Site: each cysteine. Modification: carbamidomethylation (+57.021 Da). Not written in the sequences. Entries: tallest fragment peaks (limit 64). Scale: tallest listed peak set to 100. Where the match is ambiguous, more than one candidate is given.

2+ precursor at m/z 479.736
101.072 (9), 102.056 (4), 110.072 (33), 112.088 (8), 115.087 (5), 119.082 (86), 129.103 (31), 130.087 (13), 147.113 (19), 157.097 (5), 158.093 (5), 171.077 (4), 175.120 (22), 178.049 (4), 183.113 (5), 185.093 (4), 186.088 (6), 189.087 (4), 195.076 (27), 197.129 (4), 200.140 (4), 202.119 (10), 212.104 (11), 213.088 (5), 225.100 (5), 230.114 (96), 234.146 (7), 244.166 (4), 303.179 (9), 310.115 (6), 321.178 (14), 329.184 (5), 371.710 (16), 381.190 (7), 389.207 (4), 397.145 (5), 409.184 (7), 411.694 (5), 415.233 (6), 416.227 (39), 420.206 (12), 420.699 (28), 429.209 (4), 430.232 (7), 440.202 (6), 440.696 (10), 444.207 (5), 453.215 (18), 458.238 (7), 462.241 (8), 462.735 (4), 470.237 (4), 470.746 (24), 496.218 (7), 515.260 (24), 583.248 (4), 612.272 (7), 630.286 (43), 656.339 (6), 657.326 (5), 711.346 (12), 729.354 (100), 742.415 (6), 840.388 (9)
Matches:
1. TQVDGHSSK, 99%
Mods: none
Theoretical neutral mass: 957.4516 Da
Observed mass: 957.457 Da
Identified fragments:
y1: 147.113
y2: 234.146
y3: 321.178
y4: 458.238
y5: 515.260
y6: 630.286
y7: 729.354
y8++: 429.209
b2: 230.114
b3: 329.184
b4: 444.207
y1-H2O: 129.103
y1-NH3: 130.087
y6-H2O: 612.272
y7-H2O: 711.346
y8-NH3: 840.388
y8-H2O++: 420.206
y8-NH3++: 420.699
b2-H2O: 212.104
b2-NH3: 213.088
a2: 202.119
int. HS: 225.100
int. DGH: 310.115
int. DGHS: 397.145
int. VDGH: 409.184
Imm-Q: 101.072
Imm-H: 110.072

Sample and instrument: The sample derives from Homo sapiens. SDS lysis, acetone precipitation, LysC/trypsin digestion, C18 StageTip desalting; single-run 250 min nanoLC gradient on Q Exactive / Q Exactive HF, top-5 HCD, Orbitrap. Sample conditions: material: cell line; clinical group: cervical cancer; strain: ME180C13. The technique used to fragment the peptides was HCD.